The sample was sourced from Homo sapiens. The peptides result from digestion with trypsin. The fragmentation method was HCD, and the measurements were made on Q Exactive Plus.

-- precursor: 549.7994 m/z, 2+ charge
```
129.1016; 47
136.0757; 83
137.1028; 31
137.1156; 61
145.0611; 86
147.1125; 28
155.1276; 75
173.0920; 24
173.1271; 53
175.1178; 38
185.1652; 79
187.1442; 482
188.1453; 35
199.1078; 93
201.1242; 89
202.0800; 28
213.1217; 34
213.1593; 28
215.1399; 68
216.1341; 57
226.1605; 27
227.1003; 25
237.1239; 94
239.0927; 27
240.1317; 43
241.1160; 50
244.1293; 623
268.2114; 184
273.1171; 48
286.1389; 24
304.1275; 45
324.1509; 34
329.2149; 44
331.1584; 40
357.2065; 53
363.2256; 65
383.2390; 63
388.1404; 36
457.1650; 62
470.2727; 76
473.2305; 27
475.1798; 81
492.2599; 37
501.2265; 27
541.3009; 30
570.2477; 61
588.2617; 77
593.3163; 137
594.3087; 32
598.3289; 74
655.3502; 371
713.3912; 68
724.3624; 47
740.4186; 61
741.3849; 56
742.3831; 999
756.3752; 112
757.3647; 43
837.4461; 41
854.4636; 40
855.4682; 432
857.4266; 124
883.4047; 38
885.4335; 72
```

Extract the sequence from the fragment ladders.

Precursor neutral mass is 1097.584 Da (m/z 549.7994, charge state 2+).

y ladder, read from the C-terminal end, beginning with water plus a proton (19.018):
y1 155.1276: +136.1098 = K(+8.01)
y2 268.2114: +113.0838 = L/I
y3 383.2390: +115.0276 = D
y4 470.2727: +87.0337 = S
y ion 598.3289: +128.0562 = a gap that may be Q, or A + G (this step gives no order)
y ion 655.3502: +57.0213 = G
y ion 742.3831: +87.0329 = S
y ion 855.4682: +113.0851 = L/I
Final y -> MH+: 243.12 = a gap that may be D + K, or R + S (this step gives no order)

b series, reading in from the N-terminus, initial value a proton (1.007):
b2 145.0611: +144.0538 = a gap that may be G + S (this step gives no order)
b3 244.1293: +99.0682 = V

Result: [gap 144.0538]VLSG[gap 128.0562]SDLK(+8.01), incomplete where a mass is shown. L stands for leucine or isoleucine, which have the same mass.

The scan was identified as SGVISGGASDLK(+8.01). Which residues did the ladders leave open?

SG weighs 144.053, for the gap of 144.0538.
GA weighs 128.059, for the gap of 128.0562.
Whole peptide: calculated 1097.581 Da, measured 1097.584.

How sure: almost certain
Peak labels:
y(1)-H2O 137.1156
b(2) 145.0611
y(1) 155.1276
int IS-CO 173.1271
int VI-CO 185.1652
int IS 201.1242
int VI 213.1593
a(3) 216.1341
b(3) 244.1293
y(2) 268.2114
int SGGA 273.1171
y(3) 383.2390
y(4) 470.2727
y(6) 598.3289
y(7) 655.3502
y(8) 742.3831
y(9) 855.4682